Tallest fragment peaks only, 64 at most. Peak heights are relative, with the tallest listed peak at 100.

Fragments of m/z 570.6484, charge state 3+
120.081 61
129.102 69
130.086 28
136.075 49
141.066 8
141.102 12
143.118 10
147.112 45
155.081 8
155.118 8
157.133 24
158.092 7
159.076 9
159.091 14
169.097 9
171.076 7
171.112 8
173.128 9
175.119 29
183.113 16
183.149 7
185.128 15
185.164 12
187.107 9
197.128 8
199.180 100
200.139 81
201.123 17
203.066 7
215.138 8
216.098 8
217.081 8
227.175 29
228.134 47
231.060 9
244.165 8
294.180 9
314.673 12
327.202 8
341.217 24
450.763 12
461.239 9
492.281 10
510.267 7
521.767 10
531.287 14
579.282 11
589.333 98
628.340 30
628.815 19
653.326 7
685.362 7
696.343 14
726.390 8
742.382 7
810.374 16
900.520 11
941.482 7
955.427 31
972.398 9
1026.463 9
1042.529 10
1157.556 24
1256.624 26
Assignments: 147.11 = y1 +K, 294.18 = y2 +F, 492.28 = y4 +PT, 589.33 = y5 +P, 726.39 = y6 +H, 941.48 = y8 +NT, 1042.53 = y9 +T, 521.77 = y9(2+), 1157.56 = y10 +D, 579.28 = y10(2+), 1256.62 = y11 +V, 628.82 = y11(2+), 685.36 = y12(2+) +I, 742.38 = y13(2+) +N, 227.18 = b2 +II, 341.22 = b3 +N, 129.10 = y1-18, 130.09 = y1-17, 199.18 = a2, 200.14 = int(IN-28), 216.10 = int(TN), 217.08 = int(DT), 228.13 = int(IN), 327.20 = int(NIV), 120.08 = imm. F
Ranking:
  IINIVDTNTHPPTFK, 99%
Elemental formula: C78H124N20O23
Bond coverage: 11 of 14
Protein match: Cadherin 26, tandem duplicate 1 (A0A671W4A9)
Species: Sparus aurata

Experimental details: The sample is from Sparus aurata. Sample conditions: material: skin mucus; treatment: hypoxia. Proteins were digested with trypsin. Instrument used: Q Exactive.